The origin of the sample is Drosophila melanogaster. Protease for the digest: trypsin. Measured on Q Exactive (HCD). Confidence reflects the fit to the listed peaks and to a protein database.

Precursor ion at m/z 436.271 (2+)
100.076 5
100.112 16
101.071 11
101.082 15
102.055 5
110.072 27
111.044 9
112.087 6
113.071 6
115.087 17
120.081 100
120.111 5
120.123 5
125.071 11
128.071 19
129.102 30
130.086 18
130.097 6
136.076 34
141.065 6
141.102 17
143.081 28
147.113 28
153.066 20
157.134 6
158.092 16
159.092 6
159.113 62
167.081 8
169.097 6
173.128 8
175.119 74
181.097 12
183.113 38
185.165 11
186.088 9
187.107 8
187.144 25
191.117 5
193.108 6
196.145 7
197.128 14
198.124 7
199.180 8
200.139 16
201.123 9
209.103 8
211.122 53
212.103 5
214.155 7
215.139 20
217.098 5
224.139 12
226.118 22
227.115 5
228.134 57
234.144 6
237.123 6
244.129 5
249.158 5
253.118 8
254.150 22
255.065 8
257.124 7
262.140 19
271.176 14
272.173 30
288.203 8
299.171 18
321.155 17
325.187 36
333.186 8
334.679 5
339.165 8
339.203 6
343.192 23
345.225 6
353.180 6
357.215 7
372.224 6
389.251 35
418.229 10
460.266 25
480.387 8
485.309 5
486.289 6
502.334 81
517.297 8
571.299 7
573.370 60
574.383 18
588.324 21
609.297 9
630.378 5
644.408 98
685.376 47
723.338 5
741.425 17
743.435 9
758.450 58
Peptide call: LNAALTIR, near certain, 99%
Mods: none
Chemical formula: C38H70N12O11
Monoisotopic mass: 870.5287 Da
Matched intensity: 32%
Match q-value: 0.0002
Source protein: Protein Pixie (pix, Q9VSS1)
Protein's organism: Drosophila melanogaster
Measured neutral mass: 870.527 Da
Residues whose order the peaks leave open: none
Explained peaks: y1 (175.12), y2 (288.20), y3 (389.25), y4 (502.33), y5 (573.37), y6 (644.41), y7 (758.45), b2 (228.13), b3 (299.17), y1-NH3 (158.09), y3-NH3 (372.22), y4-NH3 (485.31), y7-NH3 (741.43), b4-NH3 (353.18), a2 (200.14), a3 (271.18), internal NAA (257.12), internal AALT (357.22), imm(R-NH3) (112.09)